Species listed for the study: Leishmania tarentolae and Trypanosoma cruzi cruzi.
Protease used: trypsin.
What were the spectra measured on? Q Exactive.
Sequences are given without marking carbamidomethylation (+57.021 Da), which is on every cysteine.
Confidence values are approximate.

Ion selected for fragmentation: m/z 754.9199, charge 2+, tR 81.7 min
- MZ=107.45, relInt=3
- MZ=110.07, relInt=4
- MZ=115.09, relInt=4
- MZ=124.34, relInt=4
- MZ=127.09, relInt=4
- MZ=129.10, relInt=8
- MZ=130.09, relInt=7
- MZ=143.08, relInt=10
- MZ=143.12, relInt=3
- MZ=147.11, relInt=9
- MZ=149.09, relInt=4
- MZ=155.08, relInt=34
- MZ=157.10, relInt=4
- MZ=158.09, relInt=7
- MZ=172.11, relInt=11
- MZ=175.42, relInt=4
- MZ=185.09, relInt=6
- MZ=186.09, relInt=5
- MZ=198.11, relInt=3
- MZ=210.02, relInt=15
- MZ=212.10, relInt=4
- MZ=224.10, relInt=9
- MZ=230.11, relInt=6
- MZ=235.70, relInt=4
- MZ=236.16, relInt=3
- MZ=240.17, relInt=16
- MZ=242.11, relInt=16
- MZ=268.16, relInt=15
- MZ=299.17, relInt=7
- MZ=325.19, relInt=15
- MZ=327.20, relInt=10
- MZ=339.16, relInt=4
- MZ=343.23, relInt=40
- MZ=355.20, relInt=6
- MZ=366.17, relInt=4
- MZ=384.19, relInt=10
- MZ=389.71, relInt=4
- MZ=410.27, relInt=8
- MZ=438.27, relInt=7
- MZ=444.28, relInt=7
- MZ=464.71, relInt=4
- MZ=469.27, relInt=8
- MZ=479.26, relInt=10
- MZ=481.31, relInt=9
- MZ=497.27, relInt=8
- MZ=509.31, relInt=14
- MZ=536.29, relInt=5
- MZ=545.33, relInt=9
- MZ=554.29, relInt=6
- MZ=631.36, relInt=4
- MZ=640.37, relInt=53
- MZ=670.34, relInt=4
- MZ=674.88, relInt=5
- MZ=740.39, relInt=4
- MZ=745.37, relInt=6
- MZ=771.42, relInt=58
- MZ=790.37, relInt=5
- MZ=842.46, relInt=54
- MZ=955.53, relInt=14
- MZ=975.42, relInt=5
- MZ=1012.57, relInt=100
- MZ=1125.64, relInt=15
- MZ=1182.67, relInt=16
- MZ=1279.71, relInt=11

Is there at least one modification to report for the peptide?
Modifications to report: none.

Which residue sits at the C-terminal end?
K, that is, lysine.

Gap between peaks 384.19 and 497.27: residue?
With a residue mass of 113.08, leucine or isoleucine (L/I) matches the gap of 113.08.

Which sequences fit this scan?
1) AASPGIGIAPETTPVK, 0.99

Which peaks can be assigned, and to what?
1012.57 [y10] | 771.42 [y7] | 842.46 [y8] | 640.37 [y13++] | 343.23 [y3] | 155.08 [int(PG)] | 1182.67 [y12] | 242.11 [int(SPG)] | 325.19 [int(PGIG)] | 268.16 [int(PGI)] | 1125.64 [y11] | 509.31 [int(PGIGIA)] | 955.53 [y9] | 384.19 [b5] | 479.26 [b6-H2O] | 143.08 [b2] | 545.33 [y5] | 147.11 [y1] | 224.10 [int(SPG-H2O)] | 497.27 [b6] | 129.10 [y1-H2O] | 469.27 [y9-H2O++] | 130.09 [y1-NH3] | 444.28 [y4] | 185.09 [int(SP)] | 230.11 [b3] | 554.29 [b7] | 355.20 [int(SPGI)] | 674.88 [y14-H2O++] | 536.29 [b7-H2O] | 157.10 [int(SP-CO)] | 366.17 [b5-H2O] | 631.36 [y13-H2O++] | 115.09 [a2] | 127.09 [int(PG-CO)] | 212.10 [b3-H2O]